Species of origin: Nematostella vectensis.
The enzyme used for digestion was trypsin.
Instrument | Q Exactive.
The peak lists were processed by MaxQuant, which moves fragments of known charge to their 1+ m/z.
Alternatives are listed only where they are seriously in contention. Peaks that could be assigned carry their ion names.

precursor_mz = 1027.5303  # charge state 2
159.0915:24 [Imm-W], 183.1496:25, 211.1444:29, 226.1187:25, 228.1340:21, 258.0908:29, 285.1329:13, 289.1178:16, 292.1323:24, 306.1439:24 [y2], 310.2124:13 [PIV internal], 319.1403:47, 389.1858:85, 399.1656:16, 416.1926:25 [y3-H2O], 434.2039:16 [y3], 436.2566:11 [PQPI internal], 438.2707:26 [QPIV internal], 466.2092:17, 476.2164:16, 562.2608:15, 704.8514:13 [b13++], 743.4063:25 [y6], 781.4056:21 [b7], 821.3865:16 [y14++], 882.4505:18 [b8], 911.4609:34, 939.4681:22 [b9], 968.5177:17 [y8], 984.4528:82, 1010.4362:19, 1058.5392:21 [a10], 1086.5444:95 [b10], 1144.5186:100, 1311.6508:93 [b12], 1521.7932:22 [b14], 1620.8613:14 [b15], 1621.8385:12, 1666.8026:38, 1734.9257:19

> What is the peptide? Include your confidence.
VTLVC(cam)HATGFPQPIVQWT (confidence 99%)

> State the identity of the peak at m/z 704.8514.
The peak at m/z 704.8514 is assigned to b13++, which represents the first 13 residues (VTLVCHATGFPQP), charge 2+.

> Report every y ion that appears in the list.
y2, y3, y6, y8 and y14.

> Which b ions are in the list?
b7, b8, b9, b10, b12, b13, b14 and b15.

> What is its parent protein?
protein-tyrosine-phosphatase (NEMVEDRAFT_v1g205787, A7S2I3), residues 646 to 663.